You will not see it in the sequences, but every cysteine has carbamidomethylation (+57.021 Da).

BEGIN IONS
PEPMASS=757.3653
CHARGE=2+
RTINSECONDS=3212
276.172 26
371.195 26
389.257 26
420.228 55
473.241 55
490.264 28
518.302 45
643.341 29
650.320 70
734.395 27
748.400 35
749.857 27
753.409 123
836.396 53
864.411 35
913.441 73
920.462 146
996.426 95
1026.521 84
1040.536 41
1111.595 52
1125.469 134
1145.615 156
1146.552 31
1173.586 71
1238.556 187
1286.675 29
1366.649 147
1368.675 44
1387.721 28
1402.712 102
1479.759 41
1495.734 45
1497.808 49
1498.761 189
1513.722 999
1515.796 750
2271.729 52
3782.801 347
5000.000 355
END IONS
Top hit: FKLECWETCLK
Match probability: 99%
Modified residues: only the fixed ones
Monoisotopic mass: 1512.7105 Da
Mass error: +3.7 ppm
Intensity explained: 38%
Bond coverage: 7 of 10
Residues whose order the peaks leave open: E7-T8, C9-K11
Peak annotations: y3+ at 420.228 | y5+ at 650.320 | y6+ at 836.396 | y7+ at 996.426 | y8+ at 1125.469 | y9+ at 1238.556 | y10+ at 1366.649 | b2+ at 276.172 | b3+ at 389.257 | b4+ at 518.302 | b6+ at 864.411 | precursor+ at 1513.722

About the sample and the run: Origin (species): Adineta vaga. Sample conditions: material: whole animal soluble protein extract. Protease: trypsin. Instrument: timsTOF Pro.